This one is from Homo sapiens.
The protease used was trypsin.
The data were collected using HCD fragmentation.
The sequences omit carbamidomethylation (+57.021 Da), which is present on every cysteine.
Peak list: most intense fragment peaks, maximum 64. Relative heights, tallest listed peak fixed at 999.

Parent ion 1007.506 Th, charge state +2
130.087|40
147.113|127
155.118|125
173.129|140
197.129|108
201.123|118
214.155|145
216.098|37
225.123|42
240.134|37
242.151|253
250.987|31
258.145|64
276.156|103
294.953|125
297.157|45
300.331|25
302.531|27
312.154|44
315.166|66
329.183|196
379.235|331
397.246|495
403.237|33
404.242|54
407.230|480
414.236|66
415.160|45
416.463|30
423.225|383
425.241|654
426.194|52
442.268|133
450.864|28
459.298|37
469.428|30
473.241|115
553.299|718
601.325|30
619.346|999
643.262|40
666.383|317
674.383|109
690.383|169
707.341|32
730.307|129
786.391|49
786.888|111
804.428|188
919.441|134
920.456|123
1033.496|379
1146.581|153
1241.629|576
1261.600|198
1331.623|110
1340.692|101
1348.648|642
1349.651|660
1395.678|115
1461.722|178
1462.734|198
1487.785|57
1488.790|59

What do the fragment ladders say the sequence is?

For the precursor at m/z 1007.506 in charge state 2+, the neutral mass is 2012.997 Da.

y series, C-terminal residue first, counted from water plus a proton (19.018):
y1 147.113: +128.095 = K
y2 276.156: +129.043 = E
y3 423.225: +147.069 = F
y5 619.346: +196.121 = a gap that may be P + V (this step gives no order)
y6 690.383: +71.037 = A
y7 804.428: +114.045 = N
y9 1033.496: +229.068 = a gap that may be D + N (this step gives no order)
y10 1146.581: +113.085 = L/I
y11 1261.600: +115.019 = D
y12 1348.648: +87.048 = S
y13 1461.722: +113.074 = L/I
Gap from the last y ion to MH+: 552.28 = an open gap

Reading the b ions from the N-terminus, with a proton (1.007) as the start:
b 225.123: +224.116 = an open gap
b 312.154: +87.031 = S
b 425.241: +113.087 = L/I
b 553.299: +128.058 = Q
b 666.383: +113.084 = L/I
b 1395.678: +729.295 = an open gap

Combined: [gap 224.116]SLQLSDL[gap 229.068]NA[gap 196.121]FEK. These steps give only the mass of each gap. Each L may be isoleucine.

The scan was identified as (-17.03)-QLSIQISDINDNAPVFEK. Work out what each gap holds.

- (-17.03)-QL: calculated 224.116, observed 224.116
- ND: calculated 229.070, observed 229.068
- PV: calculated 196.121, observed 196.121
The peptide's calculated mass is 2013.005 Da.

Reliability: highly likely, 90%
Interpreted peaks:
* 130.09 = y1-NH3
* 147.11 = y1
* 173.13 = internal-LS-CO
* 197.13 = a2
* 201.12 = internal-LS
* 214.16 = internal-IQ-CO
* 225.12 = b2
* 242.15 = internal-IQ
* 258.15 = y2-H2O
* 276.16 = y2
* 312.15 = b3
* 329.18 = internal-SIQ
* 397.25 = a4
* 407.23 = b4-H2O
* 415.16 = internal-NDNA
* 423.23 = y3
* 425.24 = b4
* 442.27 = internal-LSIQ
* 473.24 = internal-PVFE
* 553.30 = b5
* 619.35 = y5
* 666.38 = b6
* 690.38 = y6
* 786.39 = y14-H2O++
* 786.89 = y14-NH3++
* 804.43 = y7
* 1033.50 = y9
* 1146.58 = y10
* 1261.60 = y11
* 1331.62 = y12-NH3
* 1348.65 = y12
* 1349.65 = y12 iso1
* 1395.68 = b13
* 1461.72 = y13
* 1462.73 = y13 iso1